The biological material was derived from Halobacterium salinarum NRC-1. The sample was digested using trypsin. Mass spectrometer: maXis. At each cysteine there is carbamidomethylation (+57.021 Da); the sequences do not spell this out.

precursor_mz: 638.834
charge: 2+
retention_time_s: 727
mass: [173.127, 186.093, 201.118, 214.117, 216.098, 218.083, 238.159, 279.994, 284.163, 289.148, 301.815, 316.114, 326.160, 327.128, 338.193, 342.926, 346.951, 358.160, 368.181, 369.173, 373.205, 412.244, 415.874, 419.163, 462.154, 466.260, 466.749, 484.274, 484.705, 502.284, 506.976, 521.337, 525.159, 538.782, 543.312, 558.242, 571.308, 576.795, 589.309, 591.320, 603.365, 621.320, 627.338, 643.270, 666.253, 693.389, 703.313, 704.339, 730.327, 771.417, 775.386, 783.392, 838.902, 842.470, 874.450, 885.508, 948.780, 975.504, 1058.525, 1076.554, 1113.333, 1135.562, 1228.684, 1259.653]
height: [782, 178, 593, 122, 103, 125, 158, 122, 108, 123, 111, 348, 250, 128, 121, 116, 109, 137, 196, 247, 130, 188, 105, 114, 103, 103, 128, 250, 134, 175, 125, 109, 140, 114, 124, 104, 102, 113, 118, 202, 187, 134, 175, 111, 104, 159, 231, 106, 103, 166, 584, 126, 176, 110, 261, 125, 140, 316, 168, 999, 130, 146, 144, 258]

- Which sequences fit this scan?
  TVTTVADEIEAK
Posterior probability: 99%

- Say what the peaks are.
  173.127 (a2), 284.163 (b3-H2O), 316.114 (int(ADE)), 358.160 (int(DEI)), 484.274 (b5-H2O), 502.284 (b5), 538.782 (y10++), 571.308 (y5-H2O), 589.309 (y5), 704.339 (y6), 775.386 (y7), 874.450 (y8), 975.504 (y9), 1058.525 (y10-H2O), 1076.554 (y10)

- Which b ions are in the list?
  b5.